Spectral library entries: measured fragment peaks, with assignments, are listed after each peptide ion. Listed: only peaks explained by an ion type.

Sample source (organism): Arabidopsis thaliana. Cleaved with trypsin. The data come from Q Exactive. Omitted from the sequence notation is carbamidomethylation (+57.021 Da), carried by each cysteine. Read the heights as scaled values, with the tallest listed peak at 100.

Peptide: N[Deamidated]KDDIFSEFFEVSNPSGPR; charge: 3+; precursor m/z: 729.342
474.191	5	b4
496.249	6	y5-NH3
627.320	28	y6
714.355	100	y7
734.337	12	b6
796.402	4	y8-NH3
813.426	70	y8
821.370	5	b7
924.453	13	y9-H2O
932.401	6	b8-H2O
942.467	67	y9
950.410	31	b8
1089.534	34	y10
1097.486	34	b9
1373.594	22	b11
How sure: very likely, 95%

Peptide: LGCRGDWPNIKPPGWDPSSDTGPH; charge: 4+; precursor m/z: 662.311
399.177	28	y8++
438.214	5	int PPGW
471.716	4	b8++
526.226	8	y5
528.739	5	b9++
553.242	60	int PPGWD
595.247	4	y6-H2O
613.258	23	y6
641.282	4	b6-H2O
659.291	47	b6
666.286	4	y13-H2O++
675.297	17	y13++
697.854	10	b12++
700.291	44	y7
739.345	5	y14++
774.893	9	b14++
779.331	12	y8-H2O
797.344	78	y8
817.378	7	a7
845.373	54	b7
852.906	5	y16++
859.411	3	b15-NH3++
867.929	14	b15++
901.429	4	y17++
912.367	7	y9
916.932	3	b16-NH3++
925.445	48	b16++
1028.469	3	a9
1056.470	23	b9
1141.559	20	a10
1155.460	4	y11
1169.556	26	b10
1252.520	8	y12
1280.624	11	b11-NH3
1297.650	100	b11
1349.579	23	y13
How sure: near certain, 99%

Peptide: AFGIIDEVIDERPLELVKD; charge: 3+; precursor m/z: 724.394
389.217	9	b4
474.293	5	y4
599.323	4	b6-H2O
713.400	13	y12++
835.440	39	y14++
891.981	100	y15++
948.525	7	y16++
977.038	68	y17++
1098.620	28	y9
1213.643	32	y10
1326.717	32	y11
How sure: near certain, 99%

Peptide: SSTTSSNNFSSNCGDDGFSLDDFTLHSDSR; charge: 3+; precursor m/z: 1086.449
359.153	16	b4-H2O
539.257	5	y9++
601.269	46	y5
653.311	7	y11++
696.826	12	y12++
714.352	29	y6
798.866	12	y14++
815.405	29	y7
856.381	6	y15++
926.390	6	b9
942.406	13	y17++
962.476	42	y8
1013.919	6	y18-NH3++
1022.426	29	y18++
1077.502	54	y9
1079.421	9	y19++
1122.958	51	y20++
1157.971	22	y21-NH3++
1166.487	94	y21++
1192.529	71	y10
1231.494	11	y22-NH3++
1240.006	64	y22++
1297.027	40	y23++
1305.605	33	y11
1392.647	81	y12
1397.574	66	b26++
1432.554	15	b27-NH3++
1441.089	37	b27++
1539.692	13	y13
1596.730	100	y14
1711.757	42	y15
How sure: near certain, 99%